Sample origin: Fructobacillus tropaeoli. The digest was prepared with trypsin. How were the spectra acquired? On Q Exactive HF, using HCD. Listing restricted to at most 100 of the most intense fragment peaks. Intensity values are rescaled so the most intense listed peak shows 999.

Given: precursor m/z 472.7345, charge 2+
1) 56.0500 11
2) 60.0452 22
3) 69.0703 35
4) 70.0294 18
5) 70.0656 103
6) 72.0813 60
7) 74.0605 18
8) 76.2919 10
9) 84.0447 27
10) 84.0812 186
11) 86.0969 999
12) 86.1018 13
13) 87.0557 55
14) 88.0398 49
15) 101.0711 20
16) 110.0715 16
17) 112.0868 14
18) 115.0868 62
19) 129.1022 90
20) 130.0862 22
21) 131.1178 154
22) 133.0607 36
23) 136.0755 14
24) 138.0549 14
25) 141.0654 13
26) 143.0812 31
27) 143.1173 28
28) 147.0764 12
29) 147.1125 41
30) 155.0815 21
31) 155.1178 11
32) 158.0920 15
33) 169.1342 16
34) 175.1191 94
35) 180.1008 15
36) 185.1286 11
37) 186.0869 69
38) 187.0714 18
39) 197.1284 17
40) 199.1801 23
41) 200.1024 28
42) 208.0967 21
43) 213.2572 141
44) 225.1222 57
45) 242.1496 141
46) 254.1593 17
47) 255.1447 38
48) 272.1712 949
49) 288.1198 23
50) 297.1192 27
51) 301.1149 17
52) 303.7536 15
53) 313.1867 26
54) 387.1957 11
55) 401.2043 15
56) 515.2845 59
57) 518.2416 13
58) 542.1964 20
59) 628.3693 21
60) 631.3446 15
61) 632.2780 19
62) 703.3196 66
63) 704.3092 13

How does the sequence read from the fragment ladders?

The precursor appears at m/z 472.7345 with charge 2+; its neutral mass is 943.454 Da.

y series, C-terminal end first, starting from the mass of water plus a proton (19.018):
y1 175.1191: +156.1013 = R
y2 272.1712: +97.0521 = P
y3 387.1957: +115.0245 = D
y4 518.2416: +131.0459 = M
y5 632.2780: +114.0364 = N
y6 703.3196: +71.0416 = A
Subtracting the last y ion from MH+: 241.14 = possibly L/I + Q

Reading the b ions from the N-terminus, with a proton (1.007) as the start:
b2 242.1496: +241.1423 = possibly L/I + Q
b3 313.1867: +71.0371 = A

That gives [241.1423]ANMDPR; these steps do not settle the rest.

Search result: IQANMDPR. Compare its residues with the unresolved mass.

- IQ: calculated 241.143, observed 241.1423
Its calculated mass is 943.455 Da, and the precursor gives 943.454.

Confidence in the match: high
Ions assigned: Imm-P (70.0656); Imm-Q-17 (84.0447); Imm-L/I (86.0969); Imm-N (87.0557); Imm-D (88.0398); Imm-Q (101.0711); Imm-R-17 (112.0868); y1-17 (158.0920); y1 (175.1191); int(AN) (186.0869); int(QA) (200.1024); b2-17 (225.1222); b2 (242.1496); y2-18 (254.1593); y2-17 (255.1447); y2 (272.1712); b3 (313.1867); y3 (387.1957); y4 (518.2416); y5 (632.2780); y6 (703.3196)